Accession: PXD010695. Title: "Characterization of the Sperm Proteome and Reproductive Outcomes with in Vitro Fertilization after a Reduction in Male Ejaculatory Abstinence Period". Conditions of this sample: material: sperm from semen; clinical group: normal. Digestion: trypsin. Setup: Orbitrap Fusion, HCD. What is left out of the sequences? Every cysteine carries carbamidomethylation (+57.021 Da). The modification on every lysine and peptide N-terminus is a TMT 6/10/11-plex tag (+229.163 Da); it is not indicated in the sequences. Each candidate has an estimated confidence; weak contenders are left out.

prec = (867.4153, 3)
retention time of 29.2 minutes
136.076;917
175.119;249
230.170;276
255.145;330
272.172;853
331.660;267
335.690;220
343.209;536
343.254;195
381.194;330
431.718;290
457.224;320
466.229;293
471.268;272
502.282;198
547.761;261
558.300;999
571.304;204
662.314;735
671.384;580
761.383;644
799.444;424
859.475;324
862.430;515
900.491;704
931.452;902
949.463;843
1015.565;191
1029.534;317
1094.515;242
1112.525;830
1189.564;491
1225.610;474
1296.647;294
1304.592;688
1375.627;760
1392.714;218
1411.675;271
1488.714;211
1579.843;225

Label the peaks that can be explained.
y(1) +R 175.119
y(2) +P 272.172
y(3) +A 343.209
y(4) +Q 471.268
y(5) +S 558.300
y(6) +L 671.384
y(7) +Q 799.444
y(8) +T 900.491
y(9) +E 1029.534
y(10) +C 1189.564
y(11) +D 1304.592
y(12) +A 1375.627
y(13) +L 1488.714
b(3) +GTN 502.282
b(4) +C 662.314
b(5) +V 761.383
b(6) +T 862.430
b(7) +S 949.463
b(8) +Y 1112.525
b(9) +L 1225.610
b(10) +A 1296.647
b(11) +D 1411.675
y(2)-NH3 255.145
b(7)-H2O 931.452
b(8)-H2O 1094.515
Imm-Y 136.076
whole tag 230.170

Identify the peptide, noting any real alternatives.
1) GTNCVTSYLADCETQLSQAPR (prob. 99%)

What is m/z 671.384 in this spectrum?
m/z 671.384 corresponds to y(6), i.e. the last 6 residues (LSQAPR), charge 1+.